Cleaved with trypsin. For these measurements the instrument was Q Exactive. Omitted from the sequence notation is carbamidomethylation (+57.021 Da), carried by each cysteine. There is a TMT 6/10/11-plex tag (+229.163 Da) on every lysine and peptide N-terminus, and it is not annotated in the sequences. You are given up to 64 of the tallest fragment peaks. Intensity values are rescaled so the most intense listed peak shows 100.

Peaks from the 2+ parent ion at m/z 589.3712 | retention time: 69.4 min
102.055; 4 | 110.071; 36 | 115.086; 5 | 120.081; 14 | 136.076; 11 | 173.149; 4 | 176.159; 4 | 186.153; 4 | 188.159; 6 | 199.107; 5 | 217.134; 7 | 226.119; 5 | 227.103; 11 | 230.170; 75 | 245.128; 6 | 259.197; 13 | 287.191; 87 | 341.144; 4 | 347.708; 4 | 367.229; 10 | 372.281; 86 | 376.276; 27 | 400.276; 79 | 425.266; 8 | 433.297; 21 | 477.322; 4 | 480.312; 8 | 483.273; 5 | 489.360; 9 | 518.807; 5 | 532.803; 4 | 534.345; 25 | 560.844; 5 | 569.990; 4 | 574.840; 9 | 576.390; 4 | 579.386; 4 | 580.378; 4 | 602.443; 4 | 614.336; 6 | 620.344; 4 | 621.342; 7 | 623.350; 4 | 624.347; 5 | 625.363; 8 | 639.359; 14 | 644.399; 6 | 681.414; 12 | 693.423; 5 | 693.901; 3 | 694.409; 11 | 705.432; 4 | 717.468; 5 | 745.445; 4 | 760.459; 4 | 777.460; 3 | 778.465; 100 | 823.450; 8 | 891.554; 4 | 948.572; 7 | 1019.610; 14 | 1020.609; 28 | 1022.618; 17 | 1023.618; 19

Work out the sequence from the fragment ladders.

The 2+ precursor at m/z 589.3712 corresponds to a neutral mass of 1176.728 Da.

y fragments, read from the C-terminus, starting with one water and one proton (19.018):
y1 376.276: +357.258 = K(+229.16)
y2 433.297: +57.021 = G
y3 534.345: +101.048 = T
y4 681.414: +147.069 = F
y5 778.465: +97.051 = P
y6 891.554: +113.089 = L/I
Step from the final y ion to the whole peptide (MH+): 286.18 = G with the terminal +229.16

Starting from a proton (1.007), the b series reads from the N-terminus:
b1 287.191: +286.184 = G with the terminal +229.16
b2 400.276: +113.085 = L/I
b4 644.399: +244.123 = a gap consistent with F + P, or L/I + M
b5 745.445: +101.046 = T
End of the b ladder to MH+ - H2O: 414.28 = a gap consistent with G + K(+229.16)

The matching peptide is GIPFTGK; 1176.727 Da is its calculated mass. These steps cannot tell L from I.

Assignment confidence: confident
Explained peaks: 376.276 y1; 433.297 y2; 534.345 y3; 681.414 y4; 778.465 y5; 891.554 y6; 287.191 b1; 400.276 b2; 644.399 b4; 745.445 b5; 760.459 y5-H2O; 259.197 a1; 372.281 a2; 217.134 internal-PF-CO; 245.128 internal-PF; 120.081 imm(F); 230.170 intact tag